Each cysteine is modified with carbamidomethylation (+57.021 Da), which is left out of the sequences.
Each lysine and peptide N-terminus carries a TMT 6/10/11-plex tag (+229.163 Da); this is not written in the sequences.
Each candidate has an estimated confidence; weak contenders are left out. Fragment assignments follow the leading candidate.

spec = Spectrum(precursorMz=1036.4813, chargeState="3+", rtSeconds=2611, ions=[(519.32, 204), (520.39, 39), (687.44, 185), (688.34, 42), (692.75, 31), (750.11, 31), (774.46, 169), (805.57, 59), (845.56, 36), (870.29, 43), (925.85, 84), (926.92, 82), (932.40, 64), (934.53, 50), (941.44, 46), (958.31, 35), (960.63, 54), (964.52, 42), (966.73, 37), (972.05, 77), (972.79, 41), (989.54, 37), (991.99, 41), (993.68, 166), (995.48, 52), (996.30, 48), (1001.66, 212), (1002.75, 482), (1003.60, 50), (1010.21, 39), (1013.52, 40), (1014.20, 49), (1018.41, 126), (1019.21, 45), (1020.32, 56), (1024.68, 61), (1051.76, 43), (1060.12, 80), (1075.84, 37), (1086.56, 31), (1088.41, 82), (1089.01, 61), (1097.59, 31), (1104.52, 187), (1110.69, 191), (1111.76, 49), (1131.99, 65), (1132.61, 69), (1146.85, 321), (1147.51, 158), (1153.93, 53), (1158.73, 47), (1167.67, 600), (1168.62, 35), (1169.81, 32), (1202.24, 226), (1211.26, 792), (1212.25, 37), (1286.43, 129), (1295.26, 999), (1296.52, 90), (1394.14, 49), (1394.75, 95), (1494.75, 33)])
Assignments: 519.32 y5 | 687.44 y7 +PA | 774.46 y8 +S | 845.56 y9 +A | 932.40 y10 +S | 989.54 y11 +G | 1104.52 y12 +N(+0.98) | 805.57 y17++ | 934.53 y19++ +EE | 1013.52 y21++ +SA | 1002.75 b18++ | 1060.12 b19++ +N(+0.98) | 1088.41 b20++ +G | 1131.99 b21++ +S | 1167.67 b22++ +A | 1211.26 b23++ +S | 1295.26 b25++ +PA | 1394.14 b27++ +PT | 1086.56 y12-H2O | 993.68 b18-H2O++ | 1202.24 b23-H2O++ | 1286.43 b25-H2O++ | 925.85 y19-H2O++ or y19-NH3++ | 520.39 y5 isotope | 688.34 y7 isotope
Possible sequences:
* GVGTPEPTNSAEEPEHAAN(+0.98)GSASPAPTQSS, probability 0.95
PTMs: deamidation on N19
Monoisotopic mass: 3106.4166 Da
Observed mass: 3106.422 Da
Stretches of unproven order: G1-N9, S10-A11, P14-A18, P24-A25, P26-T27, Q28-S30

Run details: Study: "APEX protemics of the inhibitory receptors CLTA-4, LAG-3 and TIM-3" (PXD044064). Material from Mus musculus was analysed. Conditions of this sample: strain: CL4 TCR transgenic BALB/c; material: CD8+ cytotoxic T cells; medium: IL-2 medium; extract: streptavidin pull-down of APEX2 biotinylated proteins. The proteins were cleaved with trypsin. Fragmentation by CID; spectra measured on Orbitrap Fusion. Fragments were measured at unit resolution, so match them within 0.5 m/z.